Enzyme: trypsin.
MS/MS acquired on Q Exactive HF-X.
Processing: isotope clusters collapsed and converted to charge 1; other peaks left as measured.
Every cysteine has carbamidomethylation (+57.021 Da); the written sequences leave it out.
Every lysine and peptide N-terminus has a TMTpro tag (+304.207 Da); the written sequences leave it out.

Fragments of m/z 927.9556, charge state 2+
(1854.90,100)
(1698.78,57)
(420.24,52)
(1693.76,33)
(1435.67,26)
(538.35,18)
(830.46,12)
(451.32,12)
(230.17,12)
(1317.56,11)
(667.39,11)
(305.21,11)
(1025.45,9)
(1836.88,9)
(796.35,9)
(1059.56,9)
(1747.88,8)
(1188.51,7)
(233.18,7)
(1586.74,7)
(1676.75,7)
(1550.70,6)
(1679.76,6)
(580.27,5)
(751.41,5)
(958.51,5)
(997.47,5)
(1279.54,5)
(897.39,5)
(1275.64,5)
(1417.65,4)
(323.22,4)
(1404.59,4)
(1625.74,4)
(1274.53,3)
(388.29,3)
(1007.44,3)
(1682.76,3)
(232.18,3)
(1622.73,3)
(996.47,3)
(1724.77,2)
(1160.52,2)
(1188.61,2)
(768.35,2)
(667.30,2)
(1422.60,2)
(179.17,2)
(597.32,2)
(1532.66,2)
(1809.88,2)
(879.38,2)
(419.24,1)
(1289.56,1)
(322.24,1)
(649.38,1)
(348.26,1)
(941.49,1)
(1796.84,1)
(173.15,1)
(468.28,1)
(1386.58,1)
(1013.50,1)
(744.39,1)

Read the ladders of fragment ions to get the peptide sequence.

The precursor appears at m/z 927.9556 with charge 2+; its neutral mass is 1853.897 Da.

y-ion ladder, read starting at the C-terminus, from H2O plus a proton (19.018):
y1 451.32: +432.30 = K(+304.21)
y2 538.35: +87.03 = S
y3 667.39: +129.04 = E
y4 830.46: +163.07 = Y
y5 958.51: +128.05 = Q
y6 1059.56: +101.05 = T
y7 1188.61: +129.05 = E
y8 1275.64: +87.03 = S
y9 1435.67: +160.03 = C(+57.02)
Step from the last y ion to MH+: 419.23 = a mass that would fit D, after taking off the terminal +304.21

b series, reading in from the N-terminus, initial value a proton (1.007):
b1 420.24: +419.23 = a mass that would fit D, after taking off the terminal +304.21
b2 580.27: +160.03 = C(+57.02)
b3 667.30: +87.03 = S
b4 796.35: +129.05 = E
b5 897.39: +101.04 = T
b6 1025.45: +128.06 = Q
b7 1188.51: +163.06 = Y
b8 1317.56: +129.05 = E
b9 1404.59: +87.03 = S
Gap between the last b ion and the whole peptide (MH+, less water): 432.30 = K(+304.21)

Sequence with mass gaps: <419.23>CSETQYESK.

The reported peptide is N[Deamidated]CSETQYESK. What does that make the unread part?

419.23: [TMTpro]-N[Deamidated], 419.234 by calculation
Whole peptide: calculated 1853.896 Da, measured 1853.897.

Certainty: 99%
Assigned peaks: 451.32 = y1 | 538.35 = y2 | 667.39 = y3 | 830.46 = y4 | 958.51 = y5 | 1059.56 = y6 | 1188.61 = y7 | 1275.64 = y8 | 1435.67 = y9 | 420.24 = b1 | 580.27 = b2 | 667.30 = b3 | 796.35 = b4 | 897.39 = b5 | 1025.45 = b6 | 1188.51 = b7 | 1317.56 = b8 | 1404.59 = b9 | 649.38 = y3-H2O | 941.49 = y5-NH3 | 1417.65 = y9-H2O | 879.38 = b5-H2O | 1007.44 = b6-H2O | 1386.58 = b9-H2O | 768.35 = a4 | 1160.52 = a7 | 1289.56 = a8 | 1854.90 = p | 305.21 = cleaved tag